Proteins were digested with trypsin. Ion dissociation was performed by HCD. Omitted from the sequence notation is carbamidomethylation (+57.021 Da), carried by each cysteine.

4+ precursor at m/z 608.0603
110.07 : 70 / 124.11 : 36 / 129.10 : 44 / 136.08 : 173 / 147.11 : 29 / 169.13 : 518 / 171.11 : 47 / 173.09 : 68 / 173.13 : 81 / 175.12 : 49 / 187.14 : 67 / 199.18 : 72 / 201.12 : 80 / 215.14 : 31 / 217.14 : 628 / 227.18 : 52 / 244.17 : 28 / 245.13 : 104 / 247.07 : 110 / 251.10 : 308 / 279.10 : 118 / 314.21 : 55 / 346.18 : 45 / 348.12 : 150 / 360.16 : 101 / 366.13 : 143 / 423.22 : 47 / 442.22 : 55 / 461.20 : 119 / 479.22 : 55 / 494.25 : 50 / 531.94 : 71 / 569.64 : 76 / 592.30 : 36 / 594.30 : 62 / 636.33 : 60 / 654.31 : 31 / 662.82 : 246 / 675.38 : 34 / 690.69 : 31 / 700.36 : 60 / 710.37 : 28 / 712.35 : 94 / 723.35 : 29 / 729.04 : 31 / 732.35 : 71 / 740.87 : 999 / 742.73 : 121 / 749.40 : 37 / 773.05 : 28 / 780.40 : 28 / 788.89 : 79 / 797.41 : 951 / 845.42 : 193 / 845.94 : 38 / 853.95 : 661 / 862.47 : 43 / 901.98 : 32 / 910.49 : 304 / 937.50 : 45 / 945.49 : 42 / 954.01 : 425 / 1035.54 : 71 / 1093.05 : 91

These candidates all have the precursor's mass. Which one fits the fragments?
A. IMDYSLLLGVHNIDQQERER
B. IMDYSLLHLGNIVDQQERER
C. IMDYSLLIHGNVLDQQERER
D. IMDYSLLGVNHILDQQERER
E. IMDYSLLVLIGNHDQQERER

A, that is, IMDYSLLLGVHNIDQQERER. Count of matched b and y ions: 22 for A, 16 for B, 18 for C, 16 for D and 16 for E.

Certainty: firm
Ions assigned:
110.07  H immonium
136.08  Y immonium
171.11  int. LG
173.13  int. SL-CO
175.12  y1
199.18  int. LL-CO
201.12  int. SL
217.14  a2
227.18  int. LL
245.13  b2
247.07  int. MD
251.10  int. YS
279.10  int. DY
314.21  int. SLL
348.12  int. DYS-H2O
360.16  b3
366.13  int. DYS
423.22  y6^2
442.22  y10^3
494.25  y12^3
531.94  y13^3
569.64  y14^3
594.30  y9^2
636.33  y16^3
654.31  y10-NH3^2
662.82  y10^2
690.69  y17^3
712.35  y11^2
729.04  y18^3
732.35  y12-NH3^2
740.87  y12^2
788.89  y13-NH3^2
797.41  y13^2
845.42  y6
853.95  y14^2
901.98  y15-NH3^2
910.49  y15^2
945.49  y16-NH3^2
954.01  y16^2
1035.54  y17^2
1093.05  y18^2